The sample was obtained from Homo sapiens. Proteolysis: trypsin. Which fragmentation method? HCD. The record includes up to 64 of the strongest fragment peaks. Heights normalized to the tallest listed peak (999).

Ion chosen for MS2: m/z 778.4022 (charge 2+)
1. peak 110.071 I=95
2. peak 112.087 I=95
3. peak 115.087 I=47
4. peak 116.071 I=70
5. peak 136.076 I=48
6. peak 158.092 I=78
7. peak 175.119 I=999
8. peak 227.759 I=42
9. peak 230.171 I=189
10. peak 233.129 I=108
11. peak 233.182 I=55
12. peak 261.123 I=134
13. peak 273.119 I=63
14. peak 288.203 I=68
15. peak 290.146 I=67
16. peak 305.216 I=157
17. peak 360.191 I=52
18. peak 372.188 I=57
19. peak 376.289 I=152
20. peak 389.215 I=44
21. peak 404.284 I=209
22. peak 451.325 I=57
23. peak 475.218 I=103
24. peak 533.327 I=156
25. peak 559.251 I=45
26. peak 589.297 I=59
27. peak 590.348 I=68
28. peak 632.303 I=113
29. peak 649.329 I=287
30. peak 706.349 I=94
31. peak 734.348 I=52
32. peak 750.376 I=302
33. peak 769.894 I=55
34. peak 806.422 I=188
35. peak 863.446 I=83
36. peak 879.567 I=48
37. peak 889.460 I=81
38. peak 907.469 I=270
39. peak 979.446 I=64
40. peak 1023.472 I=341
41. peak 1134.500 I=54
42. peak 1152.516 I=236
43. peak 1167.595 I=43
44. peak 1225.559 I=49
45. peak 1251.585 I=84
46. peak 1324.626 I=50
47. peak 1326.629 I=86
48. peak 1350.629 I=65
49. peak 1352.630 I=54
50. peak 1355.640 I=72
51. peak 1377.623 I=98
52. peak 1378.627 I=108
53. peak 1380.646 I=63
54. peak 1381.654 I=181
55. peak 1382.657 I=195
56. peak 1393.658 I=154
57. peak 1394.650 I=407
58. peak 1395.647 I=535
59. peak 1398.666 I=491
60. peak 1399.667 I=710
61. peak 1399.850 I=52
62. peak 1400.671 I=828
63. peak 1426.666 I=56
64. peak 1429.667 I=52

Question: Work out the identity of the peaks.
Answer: 175.119 [y1], 290.146 [y2], 389.215 [y3], 649.329 [y5], 750.376 [y6], 1023.472 [y9], 1152.516 [y10], 404.284 [b1], 533.327 [b2], 590.348 [b3], 806.422 [b5], 907.469 [b6], 1167.595 [b8], 158.092 [y1-NH3], 273.119 [y2-NH3], 372.188 [y3-NH3], 632.303 [y5-NH3], 475.218 [y8-NH3++], 1134.500 [y10-H2O], 889.460 [b6-H2O], 376.289 [a1], 769.894 [precursor-NH3++], 233.129 [PY-CO internal], 261.123 [PY internal], 360.191 [PYV internal], 112.087 [immonium R-NH3], 136.076 [immonium Y], 305.216 [whole tag]

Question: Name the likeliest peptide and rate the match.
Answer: [TMTpro]-VEGSETPYVDR
Match probability: 0.99

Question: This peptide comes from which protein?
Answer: Splicing factor ESS-2 homolog (ESS2, Q96DF8), residues 328 to 338.